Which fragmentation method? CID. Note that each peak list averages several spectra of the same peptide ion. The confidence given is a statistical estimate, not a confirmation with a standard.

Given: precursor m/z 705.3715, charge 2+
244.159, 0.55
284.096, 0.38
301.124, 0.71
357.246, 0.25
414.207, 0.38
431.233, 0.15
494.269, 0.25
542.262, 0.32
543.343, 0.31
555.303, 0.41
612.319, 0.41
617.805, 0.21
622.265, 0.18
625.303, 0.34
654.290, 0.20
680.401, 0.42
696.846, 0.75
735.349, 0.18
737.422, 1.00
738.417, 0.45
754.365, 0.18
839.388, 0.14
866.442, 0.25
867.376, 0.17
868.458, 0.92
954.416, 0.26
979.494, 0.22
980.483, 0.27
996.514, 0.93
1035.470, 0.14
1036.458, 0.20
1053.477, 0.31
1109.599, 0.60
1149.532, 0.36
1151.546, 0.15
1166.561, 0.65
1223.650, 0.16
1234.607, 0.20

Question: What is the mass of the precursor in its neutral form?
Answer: 1408.728 Da, i.e. (m/z − 1.00728) × 2.

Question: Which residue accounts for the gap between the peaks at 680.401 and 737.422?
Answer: Measured gap 57.021 versus residue mass 57.021: a match to glycine (G).

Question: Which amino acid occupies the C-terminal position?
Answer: Lysine [K].

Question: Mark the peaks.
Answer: 244.159 is y_2 +PK, 357.246 is y_3 +L, 543.343 is y_5 +SV, 680.401 is y_6 +H, 737.422 is y_7 +G, 868.458 is y_8 +M, 996.514 is y_9 +Q, 1109.599 is y_10 +I, 555.303 is y_10++, 1223.650 is y_11 +N, 612.319 is y_11++, 301.124 is b_2 +WN, 414.207 is b_3 +I, 542.262 is b_4 +Q, 867.376 is b_7 +MGH, 954.416 is b_8 +S, 1053.477 is b_9 +V, 1166.561 is b_10 +L, 979.494 is y_9-NH3, 284.096 is b_2-NH3, 1035.470 is b_9-H2O, 1036.458 is b_9-NH3, 1149.532 is b_10-NH3, 839.388 is a_7, 696.846 is precursor-NH3++, 738.417 is y_7 13C, 980.483 is y_9-NH3 13C

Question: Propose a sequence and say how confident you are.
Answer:
#1 WNIQMGHSVLPK, 99%

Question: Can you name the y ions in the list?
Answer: y2, y3, y5, y6, y7, y8, y9, y10 and y11.